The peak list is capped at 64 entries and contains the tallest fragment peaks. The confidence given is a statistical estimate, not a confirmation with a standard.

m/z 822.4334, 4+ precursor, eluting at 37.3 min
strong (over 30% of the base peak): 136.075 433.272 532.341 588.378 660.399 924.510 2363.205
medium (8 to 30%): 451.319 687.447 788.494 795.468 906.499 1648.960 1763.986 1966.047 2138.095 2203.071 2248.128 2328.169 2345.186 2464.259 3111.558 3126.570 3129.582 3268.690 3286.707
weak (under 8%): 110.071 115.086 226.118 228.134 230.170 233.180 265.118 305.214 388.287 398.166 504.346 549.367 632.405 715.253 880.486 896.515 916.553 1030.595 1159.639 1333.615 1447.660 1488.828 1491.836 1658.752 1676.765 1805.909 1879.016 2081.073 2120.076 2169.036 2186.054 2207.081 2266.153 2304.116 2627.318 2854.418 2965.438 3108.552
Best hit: [TMTpro]-QVQYTPQGDSDDGK[TMTpro]ENQTVHK[TMTpro]
Match probability: 0.99
Other possibilities: none
Modified residues: a TMTpro tag on the N-terminus, a TMTpro tag on K14 and a TMTpro tag on K21
Calculated monoisotopic mass: 3285.7047 Da
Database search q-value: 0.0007
Termini: one end was not made by the enzyme
Order not fixed by the main ion series: G13-K14
Labelled peaks:
| m/z | ion |
|---|---|
| 110.071 | imm. H |
| 136.075 | imm. Y |
| 226.118 | internal-PQ |
| 228.134 | internal-VQ |
| 265.118 | internal-YT |
| 305.214 | cleaved tag |
| 398.166 | internal-PQGD |
| 433.272 | b1 |
| 451.319 | y1 |
| 504.346 | a2 |
| 532.341 | b2 |
| 588.378 | y2 |
| 632.405 | a3 |
| 660.399 | b3 |
| 687.447 | y3 |
| 788.494 | y4 |
| 896.515 | a5 |
| 906.499 | b5-18 |
| 916.553 | y5 |
| 924.510 | b5 |
| 1030.595 | y6 |
| 1159.639 | y7 |
| 1648.960 | y9 |
| 1763.986 | y10 |
| 1879.016 | y11 |
| 1966.047 | y12 |
| 2081.073 | y13 |
| 2120.076 | y14-18 |
| 2138.095 | y14 |
| 2248.128 | y15-18 |
| 2266.153 | y15 |
| 2345.186 | y16-18 |
| 2363.205 | y16 |
| 2464.259 | y17 |
| 2627.318 | y18 |
| 2854.418 | y20 |
| 3286.707 | precursor |

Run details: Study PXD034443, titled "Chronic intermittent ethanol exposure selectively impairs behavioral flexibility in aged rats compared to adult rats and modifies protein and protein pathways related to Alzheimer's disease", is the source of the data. Species sampled: Rattus norvegicus. Conditions of this sample: material: hippocampus; time: aged (70 weeks old at start); tmt mix: ethanol gavage and water gavage rats; fraction: 21. The protein sample was treated with trypsin for digestion. Source instrument: Q Exactive HF.